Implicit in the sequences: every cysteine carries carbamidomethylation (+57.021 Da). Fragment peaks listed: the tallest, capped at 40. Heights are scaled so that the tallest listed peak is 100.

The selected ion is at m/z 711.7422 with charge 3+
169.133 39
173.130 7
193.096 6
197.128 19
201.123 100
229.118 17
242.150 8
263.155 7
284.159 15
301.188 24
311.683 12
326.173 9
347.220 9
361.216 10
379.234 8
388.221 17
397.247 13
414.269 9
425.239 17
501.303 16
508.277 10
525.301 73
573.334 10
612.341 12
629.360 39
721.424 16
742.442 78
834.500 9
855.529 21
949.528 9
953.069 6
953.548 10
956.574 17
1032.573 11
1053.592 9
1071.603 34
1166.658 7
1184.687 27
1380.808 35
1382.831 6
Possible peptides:
* DIPVSLQPVLDTLLQLSGPK (very high, 99%)
Mods: none; Intensity explained: 81%; Backbone bonds with an ion: 13 of 19; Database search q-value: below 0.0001; Source protein: WD repeat-containing protein 81 (Wdr81, A0A9J7GD94); Precursor neutral mass: 2132.205 Da; Order taken from the database: D1-I2, S5-Q7, P8-V9, G18-K20
Peak annotations: 169.13 -> int PV-28 | 197.13 -> int PV | 201.12 -> a2 | 229.12 -> b2 | 242.15 -> y5-18(2+) | 284.16 -> y3-17 | 301.19 -> y3 | 326.17 -> b3 | 388.22 -> y4 | 397.25 -> a4 | 425.24 -> b4 | 501.30 -> y5 | 525.30 -> int PVSLQ | 612.34 -> y6-17 | 629.36 -> y6 | 742.44 -> y7 | 855.53 -> y8 | 949.53 -> b9 | 956.57 -> y9 | 1053.59 -> y10-18 | 1071.60 -> y10 | 1184.69 -> y11 | 1380.81 -> y13

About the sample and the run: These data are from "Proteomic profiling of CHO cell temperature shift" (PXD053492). Taxon: Cricetulus griseus. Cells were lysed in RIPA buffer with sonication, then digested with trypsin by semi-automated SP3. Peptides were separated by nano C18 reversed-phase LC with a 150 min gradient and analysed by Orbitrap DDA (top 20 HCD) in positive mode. Sample conditions: strain: CHO-K1 (monoclonal antibody producing); material: cells; medium: SFM-II; treatment: 37 °C (no shift). Digestion: trypsin. Tandem mass spectra were obtained on Orbitrap Eclipse by means of HCD fragmentation.